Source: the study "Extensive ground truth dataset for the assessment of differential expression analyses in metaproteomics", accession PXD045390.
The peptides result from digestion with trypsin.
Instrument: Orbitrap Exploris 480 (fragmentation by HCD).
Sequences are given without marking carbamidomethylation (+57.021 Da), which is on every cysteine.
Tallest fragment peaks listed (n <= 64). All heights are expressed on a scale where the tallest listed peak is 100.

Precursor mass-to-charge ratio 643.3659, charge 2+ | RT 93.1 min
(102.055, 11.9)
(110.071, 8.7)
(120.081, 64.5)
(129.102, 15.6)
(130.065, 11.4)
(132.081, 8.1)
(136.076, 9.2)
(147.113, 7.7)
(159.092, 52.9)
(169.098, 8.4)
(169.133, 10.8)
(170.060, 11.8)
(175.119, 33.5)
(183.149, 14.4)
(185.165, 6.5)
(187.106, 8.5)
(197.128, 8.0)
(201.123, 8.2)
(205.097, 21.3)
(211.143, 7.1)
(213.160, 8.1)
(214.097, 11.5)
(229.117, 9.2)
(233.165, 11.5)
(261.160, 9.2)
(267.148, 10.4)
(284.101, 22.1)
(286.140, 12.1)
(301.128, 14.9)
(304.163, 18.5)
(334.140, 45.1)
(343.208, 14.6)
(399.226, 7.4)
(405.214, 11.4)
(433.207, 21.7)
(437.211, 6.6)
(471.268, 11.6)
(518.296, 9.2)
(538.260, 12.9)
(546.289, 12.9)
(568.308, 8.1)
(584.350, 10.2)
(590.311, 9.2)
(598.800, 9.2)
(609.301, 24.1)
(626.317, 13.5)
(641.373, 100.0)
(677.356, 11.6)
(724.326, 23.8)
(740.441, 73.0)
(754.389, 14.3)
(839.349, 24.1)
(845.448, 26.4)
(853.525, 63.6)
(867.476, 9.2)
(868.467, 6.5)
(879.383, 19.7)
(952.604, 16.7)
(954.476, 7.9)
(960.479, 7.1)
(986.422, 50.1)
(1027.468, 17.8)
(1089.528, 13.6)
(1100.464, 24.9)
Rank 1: FGEVLVGIQPAR
ID confidence: 99%
Chemical formula: C59H96N16O16
Precursor error: -1.4 ppm
Share of listed intensity explained: 47%
Bond coverage: 9 of 11
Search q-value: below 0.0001
Neutral mass: 1284.717 Da
Interpreted peaks:
(102.055, 11.9) = imm(E)
(110.071, 8.7) = unknown
(120.081, 64.5) = imm(F)
(129.102, 15.6) = unknown
(130.065, 11.4) = unknown
(132.081, 8.1) = unknown
(136.076, 9.2) = unknown
(147.113, 7.7) = unknown
(159.092, 52.9) = unknown
(169.098, 8.4) = internal-PA
(169.133, 10.8) = unknown
(170.060, 11.8) = unknown
(175.119, 33.5) = y1+
(183.149, 14.4) = unknown
(185.165, 6.5) = internal-VL-CO
(187.106, 8.5) = unknown
(197.128, 8.0) = unknown
(201.123, 8.2) = internal-EV-CO
(205.097, 21.3) = b2+
(211.143, 7.1) = unknown
(213.160, 8.1) = internal-VL
(214.097, 11.5) = unknown
(229.117, 9.2) = internal-EV
(233.165, 11.5) = unknown
(261.160, 9.2) = unknown
(267.148, 10.4) = unknown
(284.101, 22.1) = unknown
(286.140, 12.1) = internal-GEV
(301.128, 14.9) = unknown
(304.163, 18.5) = unknown
(334.140, 45.1) = b3+
(343.208, 14.6) = y3+
(399.226, 7.4) = internal-GEVL
(405.214, 11.4) = a4+
(433.207, 21.7) = b4+
(437.211, 6.6) = unknown
(471.268, 11.6) = y4+
(518.296, 9.2) = a5+
(538.260, 12.9) = unknown
(546.289, 12.9) = b5+
(568.308, 8.1) = unknown
(584.350, 10.2) = y5+
(590.311, 9.2) = unknown
(598.800, 9.2) = unknown
(609.301, 24.1) = unknown
(626.317, 13.5) = unknown
(641.373, 100.0) = y6+
(677.356, 11.6) = unknown
(724.326, 23.8) = unknown
(740.441, 73.0) = y7+
(754.389, 14.3) = unknown
(839.349, 24.1) = unknown
(845.448, 26.4) = unknown
(853.525, 63.6) = y8+
(867.476, 9.2) = unknown
(868.467, 6.5) = unknown
(879.383, 19.7) = unknown
(952.604, 16.7) = unknown
(954.476, 7.9) = unknown
(960.479, 7.1) = unknown
(986.422, 50.1) = unknown
(1027.468, 17.8) = unknown
(1089.528, 13.6) = unknown
(1100.464, 24.9) = unknown
Likely also present: WNFDDATFDR (2+, m/z 643.77): b2+ 301.128, y3+ 437.211, y4+ 538.260, y5+ 609.301, y6+ 724.326, y7+ 839.349, y8+ 986.422, y9+ 1100.464